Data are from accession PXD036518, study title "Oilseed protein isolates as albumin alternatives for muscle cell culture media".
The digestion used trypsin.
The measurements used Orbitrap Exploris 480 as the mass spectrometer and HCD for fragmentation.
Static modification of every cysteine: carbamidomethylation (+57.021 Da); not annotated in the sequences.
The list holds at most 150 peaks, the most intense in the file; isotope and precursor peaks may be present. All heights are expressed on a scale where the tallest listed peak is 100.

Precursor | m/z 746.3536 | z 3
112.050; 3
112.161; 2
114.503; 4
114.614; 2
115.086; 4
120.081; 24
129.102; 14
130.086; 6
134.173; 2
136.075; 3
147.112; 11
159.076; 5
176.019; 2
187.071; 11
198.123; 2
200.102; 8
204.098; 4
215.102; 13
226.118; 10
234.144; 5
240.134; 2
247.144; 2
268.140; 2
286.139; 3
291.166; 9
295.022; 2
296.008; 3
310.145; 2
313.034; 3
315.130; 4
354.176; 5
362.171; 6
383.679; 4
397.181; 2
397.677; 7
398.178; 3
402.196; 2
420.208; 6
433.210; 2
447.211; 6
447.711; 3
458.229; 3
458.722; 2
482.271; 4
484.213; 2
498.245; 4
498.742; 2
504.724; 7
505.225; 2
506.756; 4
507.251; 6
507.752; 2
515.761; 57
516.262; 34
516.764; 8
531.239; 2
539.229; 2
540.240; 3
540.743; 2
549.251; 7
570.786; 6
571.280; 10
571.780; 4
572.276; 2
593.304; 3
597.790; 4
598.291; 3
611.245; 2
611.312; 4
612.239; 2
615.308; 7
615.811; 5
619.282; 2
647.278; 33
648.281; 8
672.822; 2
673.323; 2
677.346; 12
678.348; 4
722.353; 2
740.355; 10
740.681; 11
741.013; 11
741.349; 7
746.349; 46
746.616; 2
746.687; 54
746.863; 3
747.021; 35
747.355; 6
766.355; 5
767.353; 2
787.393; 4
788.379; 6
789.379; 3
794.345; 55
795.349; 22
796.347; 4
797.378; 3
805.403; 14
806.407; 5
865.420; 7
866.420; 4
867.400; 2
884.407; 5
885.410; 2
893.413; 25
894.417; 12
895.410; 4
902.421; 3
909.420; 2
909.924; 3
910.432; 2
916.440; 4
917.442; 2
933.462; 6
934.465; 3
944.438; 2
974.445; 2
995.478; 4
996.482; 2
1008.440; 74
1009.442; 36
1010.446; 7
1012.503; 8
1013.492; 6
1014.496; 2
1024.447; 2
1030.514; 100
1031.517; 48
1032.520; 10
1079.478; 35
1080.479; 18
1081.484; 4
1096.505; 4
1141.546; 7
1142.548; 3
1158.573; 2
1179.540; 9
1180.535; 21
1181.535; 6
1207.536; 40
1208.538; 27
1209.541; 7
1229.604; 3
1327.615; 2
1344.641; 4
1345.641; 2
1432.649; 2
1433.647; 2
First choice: (-17.03)-QRESYFVDAQPQQKEEGSK
Est. probability: 99%
Mods: cyclisation to pyroglutamate on the N-terminus | Chemical formula: C96H145N27O35 | Calculated monoisotopic mass: 2236.0396 Da | Error: -0.3 ppm | Matched intensity: 89% | Observed mass: 2236.039 Da
Ions assigned:
imm. F 120.081
y1-H2O 129.102
y1-NH3 130.086
imm. Y 136.075
y1 147.112
int. DA-CO 159.076
int. DA 187.071
int. QP-CO 198.123
int. AQ 200.102
int. VD 215.102
int. QP 226.118
y2 234.144
int. FV 247.144
b2 268.140
int. VDA 286.139
y3 291.166
int. DAQ 315.130
int. QPQ 354.176
int. FVD 362.171
b3 397.181
b6++ 397.677
b6++ isotope 398.178
y4-H2O 402.196
y4 420.208
int. FVDA 433.210
b7++ 447.211
b7++ isotope 447.711
y8-H2O++ 458.229
y8-NH3++ 458.722
int. PQQK 482.271
b4 484.213
b8++ 504.724
b8++ isotope 505.225
y9-H2O++ 506.756
y9-NH3++ 507.251
y9-NH3++ isotope 507.752
y9++ 515.761
y9++ isotope 516.262
y9++ 2nd isotope 516.764
y5-H2O 531.239
b9++ 540.240
b9++ isotope 540.743
y5 549.251
y10-H2O++ 570.786
y10-NH3++ 571.280
y10-NH3++ isotope 571.780
y10-NH3++ 2nd isotope 572.276
int. PQQKE 611.312
y11++ 615.308
y11++ isotope 615.811
a5 619.282
b5 647.278
b5 isotope 648.281
y12++ 672.822
y12++ isotope 673.323
y6 677.346
y6 isotope 678.348
y13++ 722.353
precursor-H2O+++ 740.355
precursor+++ 746.349
precursor+++ isotope 746.687
precursor+++ 2nd isotope 747.021
precursor+++ 3rd isotope 747.355
a6 766.355
a6 isotope 767.353
y7-H2O 787.393
y7-NH3 788.379
y7-NH3 isotope 789.379
b6 794.345
b6 isotope 795.349
b6 2nd isotope 796.347
y7 805.403
y7 isotope 806.407
a7 865.420
a7 isotope 866.420
b7 893.413
b7 isotope 894.417
b15++ 909.420
b15++ isotope 909.924
b15++ 2nd isotope 910.432
y8-NH3 916.440
y8-NH3 isotope 917.442
y8 933.462
y8 isotope 934.465
b8 1008.440
b8 isotope 1009.442
b8 2nd isotope 1010.446
y9-H2O 1012.503
y9-NH3 1013.492
y9-NH3 isotope 1014.496
y9 1030.514
y9 isotope 1031.517
y9 2nd isotope 1032.520
b9 1079.478
b9 isotope 1080.479
b9 2nd isotope 1081.484
y10-NH3 1141.546
y10-NH3 isotope 1142.548
y10 1158.573
a10 1179.540
b10 1207.536
b10 isotope 1208.538
b10 2nd isotope 1209.541
y11 1229.604
y12-NH3 1327.615
y12 1344.641
y12 isotope 1345.641
b12 1432.649
b12 isotope 1433.647